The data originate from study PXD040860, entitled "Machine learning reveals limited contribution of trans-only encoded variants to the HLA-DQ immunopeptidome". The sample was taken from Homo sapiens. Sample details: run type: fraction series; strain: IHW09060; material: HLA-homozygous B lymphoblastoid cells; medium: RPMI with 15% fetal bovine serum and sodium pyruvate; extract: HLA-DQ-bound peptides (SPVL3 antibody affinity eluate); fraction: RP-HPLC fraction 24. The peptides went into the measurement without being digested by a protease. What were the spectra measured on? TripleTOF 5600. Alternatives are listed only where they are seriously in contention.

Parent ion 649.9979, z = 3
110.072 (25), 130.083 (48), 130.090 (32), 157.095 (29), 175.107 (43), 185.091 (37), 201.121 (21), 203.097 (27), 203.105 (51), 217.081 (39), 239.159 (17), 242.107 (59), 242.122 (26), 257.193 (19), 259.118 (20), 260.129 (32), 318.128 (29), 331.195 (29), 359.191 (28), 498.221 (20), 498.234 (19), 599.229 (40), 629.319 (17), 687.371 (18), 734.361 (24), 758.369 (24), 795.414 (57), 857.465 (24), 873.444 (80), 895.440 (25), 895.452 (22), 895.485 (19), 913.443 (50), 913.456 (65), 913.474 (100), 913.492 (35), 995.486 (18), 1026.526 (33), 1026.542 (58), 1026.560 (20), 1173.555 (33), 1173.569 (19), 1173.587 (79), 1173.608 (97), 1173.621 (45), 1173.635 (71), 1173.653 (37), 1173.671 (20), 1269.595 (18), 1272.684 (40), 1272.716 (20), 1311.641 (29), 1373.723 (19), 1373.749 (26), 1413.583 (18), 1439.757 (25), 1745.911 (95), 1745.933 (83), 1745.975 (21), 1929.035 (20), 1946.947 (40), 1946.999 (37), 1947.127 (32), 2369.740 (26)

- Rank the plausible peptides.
  TTGVSETVFLPREDHLF - near certain

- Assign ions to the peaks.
  y9: 1173.608
y15: 1745.911
y15++: 873.444
y7: 913.456
b3-H2O: 242.107
y8: 1026.542
y13++: 795.414
b2: 203.105
a2: 175.107
y10: 1272.684
b2-H2O: 185.091
b3: 260.129
internal SET: 318.128
a4: 331.195
b4: 359.191
y7-H2O: 895.440
Imm-H: 110.072
b14-NH3++: 758.369
y11: 1373.723
internal PRED: 498.234
y11++: 687.371

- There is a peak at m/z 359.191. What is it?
  m/z 359.191: b4, the first 4 residues (TTGV), charge 1+.

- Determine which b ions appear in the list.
  b2, b3 and b4.

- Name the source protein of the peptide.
  HLA class II histocompatibility antigen, DR alpha chain (HLA-DRA, P01903), residues 154 to 170.